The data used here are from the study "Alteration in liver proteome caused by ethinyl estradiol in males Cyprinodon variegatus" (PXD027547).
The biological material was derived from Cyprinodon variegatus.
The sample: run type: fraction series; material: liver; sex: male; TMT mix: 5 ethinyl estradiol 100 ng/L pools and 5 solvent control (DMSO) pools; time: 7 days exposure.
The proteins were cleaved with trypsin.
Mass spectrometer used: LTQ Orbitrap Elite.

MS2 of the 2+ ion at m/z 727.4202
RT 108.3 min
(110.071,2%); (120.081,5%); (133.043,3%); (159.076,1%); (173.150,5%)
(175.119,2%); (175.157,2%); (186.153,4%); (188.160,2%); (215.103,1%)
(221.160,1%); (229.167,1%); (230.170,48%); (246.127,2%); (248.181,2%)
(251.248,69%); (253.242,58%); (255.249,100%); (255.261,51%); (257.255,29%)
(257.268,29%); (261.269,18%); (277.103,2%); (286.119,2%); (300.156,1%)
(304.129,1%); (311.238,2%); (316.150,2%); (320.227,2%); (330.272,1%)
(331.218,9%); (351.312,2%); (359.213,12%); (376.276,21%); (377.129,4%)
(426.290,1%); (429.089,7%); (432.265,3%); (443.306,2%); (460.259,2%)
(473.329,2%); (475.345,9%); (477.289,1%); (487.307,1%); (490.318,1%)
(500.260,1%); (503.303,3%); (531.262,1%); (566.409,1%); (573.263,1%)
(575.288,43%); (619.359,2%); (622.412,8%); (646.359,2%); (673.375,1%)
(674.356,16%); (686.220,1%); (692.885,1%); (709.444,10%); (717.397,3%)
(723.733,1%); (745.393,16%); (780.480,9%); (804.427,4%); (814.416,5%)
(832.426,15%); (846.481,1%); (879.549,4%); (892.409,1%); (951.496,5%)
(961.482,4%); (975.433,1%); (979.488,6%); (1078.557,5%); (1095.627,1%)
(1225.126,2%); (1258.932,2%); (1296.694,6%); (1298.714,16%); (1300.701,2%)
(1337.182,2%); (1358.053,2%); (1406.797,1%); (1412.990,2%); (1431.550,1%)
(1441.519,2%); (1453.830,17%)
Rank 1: (+229.16)-ETDVASFVK(+229.16) [very high]
PTMs: a TMT 6/10/11-plex tag on the N-terminus and a TMT 6/10/11-plex tag on K9
Chemical formula: C60[13C]8H110N12[15N]2O20
Calculated mass: 1452.8230 Da
Error: +2.0 ppm
Backbone bonds with an ion: 8 of 8
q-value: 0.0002
Precursor neutral mass: 1452.826 Da
Residues the ladder does not order: none
Identified fragments:
376.276	y1
475.345	y2
622.412	y3
709.444	y4
780.480	y5
879.549	y6
1095.627	y8
359.213	b1
460.259	b2
575.288	b3
674.356	b4
745.393	b5
832.426	b6
979.488	b7
1078.557	b8
814.416	b6-H2O
961.482	b7-H2O
331.218	a1
432.265	a2
646.359	a4
717.397	a5
804.427	a6
951.496	a7
1453.830	precursor
316.150	int(TDV)
120.081	immonium F
230.170	intact tag